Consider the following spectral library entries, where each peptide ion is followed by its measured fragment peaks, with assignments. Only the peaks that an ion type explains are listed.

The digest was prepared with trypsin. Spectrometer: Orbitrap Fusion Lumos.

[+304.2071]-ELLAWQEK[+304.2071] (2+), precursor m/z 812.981
- 305.214 (16.7) <intact tag>
- 406.265 (11.6) <a(1)>
- 434.255 (70.8) <b(1)>
- 451.319 (67.0) <y(1)>
- 519.348 (9.6) <a(2)>
- 547.340 (67.5) <b(2)>
- 562.352 (8.9) <y(2)-H2O>
- 580.360 (43.0) <y(2)>
- 632.432 (13.2) <a(3)>
- 660.423 (79.5) <b(3)>
- 691.392 (19.2) <y(3)-NH3>
- 708.419 (48.3) <y(3)>
- 731.460 (100.0) <b(4)>
- 889.549 (12.4) <a(5)>
- 894.497 (51.0) <y(4)>
- 917.540 (35.0) <b(5)>
- 965.533 (42.0) <y(5)>
- 1045.596 (26.5) <b(6)>
- 1078.626 (17.7) <y(6)>
- 1174.639 (22.1) <b(7)>
Confidence: near certain

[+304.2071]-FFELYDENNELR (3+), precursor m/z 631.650
- 120.080 (9.6) <imm. F>
- 136.075 (48.4) <imm. Y>
- 175.119 (12.0) <y(1)>
- 217.081 (2.7) <internal DE-CO>
- 245.076 (2.5) <internal DE>
- 251.102 (2.9) <internal YD-CO>
- 271.176 (2.3) <y(2)-NH3>
- 277.117 (2.8) <internal FE>
- 279.097 (7.1) <internal YD>
- 288.202 (17.0) <y(2)>
- 305.214 (2.1) <intact tag>
- 357.177 (1.8) <internal NEL>
- 408.141 (2.5) <internal YDE>
- 417.246 (4.1) <y(3)>
- 424.288 (6.3) <a(1)>
- 452.282 (36.2) <b(1)>
- 514.261 (1.9) <y(4)-NH3>
- 531.287 (8.4) <y(4)>
- 571.357 (5.4) <a(2)>
- 599.350 (33.5) <b(2)>
- 628.303 (2.9) <y(5)-NH3>
- 645.328 (18.2) <y(5)>
- 700.397 (13.8) <a(3)>
- 728.393 (100.0) <b(3)>
- 756.369 (8.4) <y(6)-H2O>
- 757.353 (6.5) <y(6)-NH3>
- 774.373 (25.4) <y(6)>
- 813.480 (8.7) <a(4)>
- 841.477 (28.5) <b(4)>
- 871.390 (2.3) <y(7)-H2O>
- 872.378 (5.5) <y(7)-NH3>
- 889.399 (41.3) <y(7)>
- 1035.436 (3.2) <y(8)-NH3>
- 1052.460 (21.8) <y(8)>
- 1165.550 (4.3) <y(9)>
- 1166.546 (4.5) <y(9) M+1>
Confidence: near certain